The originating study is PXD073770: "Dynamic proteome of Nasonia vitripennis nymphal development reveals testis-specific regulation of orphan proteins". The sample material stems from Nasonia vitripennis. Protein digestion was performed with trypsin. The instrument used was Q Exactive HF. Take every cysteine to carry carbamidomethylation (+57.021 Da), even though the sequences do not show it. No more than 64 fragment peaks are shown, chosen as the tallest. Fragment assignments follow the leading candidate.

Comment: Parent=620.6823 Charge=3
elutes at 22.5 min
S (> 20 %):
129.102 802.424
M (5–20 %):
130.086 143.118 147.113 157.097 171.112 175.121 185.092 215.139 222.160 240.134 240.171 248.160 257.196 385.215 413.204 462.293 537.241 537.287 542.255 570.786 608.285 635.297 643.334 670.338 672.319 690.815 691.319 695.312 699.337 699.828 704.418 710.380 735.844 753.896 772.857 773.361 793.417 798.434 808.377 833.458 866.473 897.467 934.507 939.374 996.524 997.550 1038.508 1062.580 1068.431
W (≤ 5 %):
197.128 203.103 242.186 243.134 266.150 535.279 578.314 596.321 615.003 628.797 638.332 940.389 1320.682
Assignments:
129.102 → b2++
130.086 → y1-NH3+
147.113 → y1+
157.097 → internal-PS-CO
185.092 → internal-PS
197.128 → internal-IT-H2O
215.139 → internal-IT
240.171 → b2-NH3+
243.134 → internal-EI
248.160 → y2+
257.196 → b2+
413.204 → internal-PSVE
462.293 → y4+
596.321 → y10++
615.003 → precursor-NH3+++
643.334 → b11++
670.338 → internal-PSVEEK
704.418 → y6+
710.380 → y12++
753.896 → y13++
793.417 → y14-H2O++
798.434 → b7+
802.424 → y14++
833.458 → y7+
866.473 → y15++
934.507 → y8+
1320.682 → y11+
Suggested sequence: KKPSVEEKTEEITITK (confidence 99%)
Calculated mass: 1859.0252 Da
Precursor error: -0.0 ppm
Cleavages seen: 14 of 15
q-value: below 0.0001
Order taken from the database: T13-I14